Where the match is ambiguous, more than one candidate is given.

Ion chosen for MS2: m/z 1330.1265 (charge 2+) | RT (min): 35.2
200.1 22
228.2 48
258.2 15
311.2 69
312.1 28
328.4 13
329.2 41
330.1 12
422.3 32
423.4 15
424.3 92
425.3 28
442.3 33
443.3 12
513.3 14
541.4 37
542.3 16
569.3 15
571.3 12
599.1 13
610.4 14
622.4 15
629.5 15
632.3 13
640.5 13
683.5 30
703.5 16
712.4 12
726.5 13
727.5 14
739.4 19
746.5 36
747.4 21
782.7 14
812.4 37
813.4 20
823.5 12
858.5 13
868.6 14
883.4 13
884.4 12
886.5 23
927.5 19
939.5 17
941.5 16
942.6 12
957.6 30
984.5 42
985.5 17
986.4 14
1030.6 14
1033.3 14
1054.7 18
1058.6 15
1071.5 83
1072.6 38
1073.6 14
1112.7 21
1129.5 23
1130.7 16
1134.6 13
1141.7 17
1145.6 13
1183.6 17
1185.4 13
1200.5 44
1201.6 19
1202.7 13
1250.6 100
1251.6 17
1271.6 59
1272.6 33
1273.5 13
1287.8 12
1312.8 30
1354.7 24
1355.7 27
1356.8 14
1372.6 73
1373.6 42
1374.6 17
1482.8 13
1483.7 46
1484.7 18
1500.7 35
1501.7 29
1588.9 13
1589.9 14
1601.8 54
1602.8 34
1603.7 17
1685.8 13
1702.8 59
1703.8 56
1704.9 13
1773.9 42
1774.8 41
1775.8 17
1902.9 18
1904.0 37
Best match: NITIVSEEATTQTAESGDENFFQK - near certain
Modified residues: none | Molecular formula: C113H175N29O45 | Calculated mass: 2658.2297 Da | Explained intensity: 65% | Cleavages seen: 19 of 23 | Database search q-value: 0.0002 | Measured neutral mass: 2658.238 Da | Order not fixed by the main ion series: N1-I2, S6-E7, F22-K24
Fragment ions: 200.1 [a2], 228.2 [b2], 258.2 [y2-NH3], 311.2 [b3-H2O], 329.2 [b3], 422.3 [y3], 424.3 [b4-H2O], 442.3 [b4], 443.3 [b4 isotope], 513.3 [a5], 541.4 [b5], 542.3 [b5 isotope], 569.3 [y4], 610.4 [b6-H2O], 683.5 [y5], 739.4 [b7-H2O], 812.4 [y6], 813.4 [y6 isotope], 858.5 [a8], 886.5 [b8], 927.5 [y7], 939.5 [b9-H2O], 957.6 [b9], 984.5 [y8], 985.5 [y8 isotope], 1030.6 [a10], 1058.6 [b10], 1071.5 [y9], 1072.6 [y9 isotope], 1141.7 [b11-H2O], 1183.6 [y10-NH3], 1200.5 [y10], 1201.6 [y10 isotope], 1271.6 [y11], 1272.6 [y11 isotope], 1287.8 [b12], 1372.6 [y12], 1373.6 [y12 isotope], 1483.7 [y13-NH3], 1484.7 [y13-NH3 isotope], 1500.7 [y13], 1501.7 [y13 isotope], 1588.9 [b15], 1589.9 [b15 isotope], 1601.8 [y14], 1602.8 [y14 isotope], 1685.8 [y15-NH3], 1702.8 [y15], 1703.8 [y15 isotope], 1773.9 [y16], 1774.8 [y16 isotope], 1902.9 [y17]

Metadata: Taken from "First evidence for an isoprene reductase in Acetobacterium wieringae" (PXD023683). The digestion used trypsin. Instrument: Orbitrap Fusion Lumos; fragmentation: HCD. Fragment tolerance: 0.5 m/z.